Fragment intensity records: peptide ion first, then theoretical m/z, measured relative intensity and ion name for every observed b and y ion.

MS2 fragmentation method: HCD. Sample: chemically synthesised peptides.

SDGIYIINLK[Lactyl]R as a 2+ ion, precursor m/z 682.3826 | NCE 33
175.119	12	y1
203.066	13	b2
260.088	45	b3
373.172	10	b4
375.235	5	y2
488.319	5	y3
536.235	5	b5
602.362	26	y4
649.319	2	b6
715.446	58	y5
828.530	48	y6
876.446	1	b8
991.594	100	y7
1104.678	2	y8
1161.699	5	y9
1276.726	1	y10

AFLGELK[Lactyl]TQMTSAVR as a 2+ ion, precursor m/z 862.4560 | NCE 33
175.119	20	y1
219.113	48	b2
274.187	5	y2
332.197	10	b3
345.224	8	y3
389.218	6	b4
432.257	14	y4
447.229	4	y8 2+
518.261	9	b5
533.304	19	y5
547.287	2	y9 2+
603.829	1	y10 2+
631.345	5	b6
664.345	22	y6
792.403	30	y7
831.461	2	b7
893.451	100	y8
1093.567	74	y9
1206.651	47	y10
1335.694	15	y11
1392.715	56	y12
1505.799	9	y13

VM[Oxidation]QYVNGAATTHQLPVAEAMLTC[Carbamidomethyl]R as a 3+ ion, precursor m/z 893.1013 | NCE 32
175.119	86	y1
247.111	95	b2
335.150	5	y2
340.665	19	y5 2+
375.170	100	b3
440.704	6	y7 2+
538.233	35	b4
549.281	2	y4
637.301	16	b5
694.855	8	y12 2+
709.330	15	b13 2+
751.344	23	b6
765.872	3	b14 2+
808.366	21	b7
813.908	1	y14 2+
864.432	3	y15 2+
879.403	9	b8
880.402	1	y7
963.973	44	b18 2+
963.980	3	y18 2+
1021.001	2	y19 2+
1121.553	1	b21 2+
1216.096	8	y22 2+
1260.644	4	y11
1289.594	2	b12
1417.653	16	b13
1626.809	3	y14

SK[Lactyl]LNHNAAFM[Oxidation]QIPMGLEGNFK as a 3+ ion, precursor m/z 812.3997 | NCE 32
147.113	15	y1
201.123	12	b3 2+
258.145	2	b4 2+
288.155	11	b2
294.181	3	y2
401.239	1	b3
419.214	4	b7 2+
448.221	1	y8 2+
454.733	2	b8 2+
465.246	9	y4
496.747	24	y9 2+
528.267	4	b9 2+
594.288	8	y5
601.785	7	b10 2+
665.814	12	b11 2+
707.372	2	y6
722.356	2	b12 2+
764.394	16	y7
766.384	11	b6
837.421	6	b7
864.913	1	b15 2+
892.429	4	y16 2+
895.434	9	y8
908.458	11	b8
992.487	100	y9
1055.527	37	b9
1105.571	6	y10
1202.562	13	b10
1233.630	3	y11
1330.621	1	b11
1443.705	2	b12

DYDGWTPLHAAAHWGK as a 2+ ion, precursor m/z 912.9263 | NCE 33
147.113	17	y1
204.134	20	y2
279.098	21	b2
390.214	47	y3
394.124	17	b3
439.225	13	y8 2+
451.146	23	b4
495.767	3	y9 2+
527.273	24	y4
544.293	15	y10 2+
594.817	8	y11 2+
598.310	15	y5
637.225	9	b5
669.347	17	y6
716.368	7	y13 2+
718.323	3	b13 2+
738.273	12	b6
740.384	24	y7
773.881	4	y14 2+
855.413	3	y15 2+
877.443	29	y8
990.527	8	y9
1085.469	7	b9
1087.580	100	y10
1156.506	6	b10
1188.627	30	y11
1227.543	8	b11
1298.580	16	b12
1374.707	5	y12
1431.728	3	y13
1435.639	9	b13
1546.755	5	y14
1621.718	2	b14

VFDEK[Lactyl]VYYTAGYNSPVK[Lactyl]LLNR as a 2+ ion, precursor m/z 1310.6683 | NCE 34
175.119	50	y1
247.144	27	b2
289.162	24	y2
362.171	27	b3
402.246	30	y3
515.330	31	y4
691.330	45	b5
715.446	26	y5
911.567	52	y7
998.599	32	y8
1112.642	48	y9
1275.706	42	y10
1332.727	100	y11
1403.764	81	y12
1504.812	98	y13
1667.875	61	y14
1830.938	66	y15
1930.007	23	y16

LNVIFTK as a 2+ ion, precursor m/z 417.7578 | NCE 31
147.113	30	y1
228.134	71	b2
248.160	45	y2
254.660	1	y4 2+
327.203	22	b3
395.229	100	y3
440.287	1	b4
508.313	46	y4
587.355	1	b5
607.381	58	y5
688.403	1	b6
721.424	59	y6

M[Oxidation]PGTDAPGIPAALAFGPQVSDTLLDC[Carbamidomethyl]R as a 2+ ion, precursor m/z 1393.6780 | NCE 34
175.119	100	y1
518.192	52	b5
589.229	69	b6
743.303	30	b8
856.387	52	b9
1360.653	40	y12

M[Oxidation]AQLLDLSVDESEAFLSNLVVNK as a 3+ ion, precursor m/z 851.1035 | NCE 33
147.113	27	y1
219.080	20	b2
261.156	100	y2
347.138	68	b3
360.224	96	y3
459.293	47	y4
460.222	51	b4
572.377	12	y5
573.307	47	b5
686.420	25	y6
688.333	52	b6
773.452	92	y7
801.417	48	b7
886.536	56	y8
888.450	23	b8
987.518	12	b9
1033.604	54	y9
1102.545	12	b10
1104.641	34	y10
1231.588	9	b11
1233.684	11	y11
1320.716	13	y12
1518.699	6	b14
1564.785	4	y14

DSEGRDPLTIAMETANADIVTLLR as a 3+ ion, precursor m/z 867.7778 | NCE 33
175.119	34	y1
203.066	4	b2
273.119	2	b5 2+
288.203	14	y2
332.109	2	b3
379.159	1	b7 2+
401.287	10	y3
435.701	3	b8 2+
486.225	24	b9 2+
502.335	32	y4
542.767	15	b10 2+
545.231	8	b5
578.286	28	b11 2+
601.403	33	y5
643.806	3	b12 2+
660.258	24	b6
714.487	45	y6
757.311	3	b7
758.851	2	b14 2+
829.514	57	y7
870.395	27	b8
886.910	5	b17 2+
900.551	45	y8
971.443	69	b9
1014.594	100	y9
1084.527	46	b10
1085.631	64	y10
1155.564	83	b11
1157.565	5	b22 2+
1186.679	66	y11
1286.604	22	b12
1315.722	35	y12
1415.647	16	b13
1446.762	19	y13
1517.799	8	y14